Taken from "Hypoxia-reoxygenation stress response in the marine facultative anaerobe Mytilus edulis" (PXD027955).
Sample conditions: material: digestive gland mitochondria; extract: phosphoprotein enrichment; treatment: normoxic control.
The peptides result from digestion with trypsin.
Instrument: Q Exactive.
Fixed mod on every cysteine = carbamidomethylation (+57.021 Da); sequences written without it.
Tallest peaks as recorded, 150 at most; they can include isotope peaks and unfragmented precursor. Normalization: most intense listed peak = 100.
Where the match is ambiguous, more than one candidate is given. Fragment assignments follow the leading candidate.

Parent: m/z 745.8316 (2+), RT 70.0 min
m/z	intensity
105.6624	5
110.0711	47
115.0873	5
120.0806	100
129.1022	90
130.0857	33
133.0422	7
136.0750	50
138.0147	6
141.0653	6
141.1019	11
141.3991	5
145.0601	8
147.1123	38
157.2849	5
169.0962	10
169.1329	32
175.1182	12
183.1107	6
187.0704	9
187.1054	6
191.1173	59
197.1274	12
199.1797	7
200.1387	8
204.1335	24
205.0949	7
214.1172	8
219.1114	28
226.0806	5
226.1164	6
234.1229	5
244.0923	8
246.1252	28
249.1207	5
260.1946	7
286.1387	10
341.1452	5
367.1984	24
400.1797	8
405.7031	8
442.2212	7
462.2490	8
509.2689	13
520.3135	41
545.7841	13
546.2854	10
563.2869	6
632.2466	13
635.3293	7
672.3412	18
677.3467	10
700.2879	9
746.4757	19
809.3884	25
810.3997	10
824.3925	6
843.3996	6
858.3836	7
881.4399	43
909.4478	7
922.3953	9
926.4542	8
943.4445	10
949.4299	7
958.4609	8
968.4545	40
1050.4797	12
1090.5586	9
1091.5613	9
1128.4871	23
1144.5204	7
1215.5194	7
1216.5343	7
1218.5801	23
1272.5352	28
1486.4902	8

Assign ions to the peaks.
- 147.1123: y1 +K
- 260.1946: y2 +I
- 462.2490: y4 +SD
- 677.3467: y6 +NT
- 824.3925: y7 +F
- 881.4399: y8 +G
- 968.4545: y9 +S
- 1128.4871: y10 +C
- 1215.5194: y11 +S
- 1272.5352: y12 +G
- 219.1114: b2 +AF
- 129.1022: y1-18
- 130.0857: y1-17
- 191.1173: a2
- 120.0806: Imm-F
- 133.0422: Imm-C(cam)

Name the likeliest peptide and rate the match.
AFGSCSGFNTSDIK
Reliability: secure

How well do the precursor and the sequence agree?
With a calculated m/z of 745.8326, the error comes to -1.4 ppm.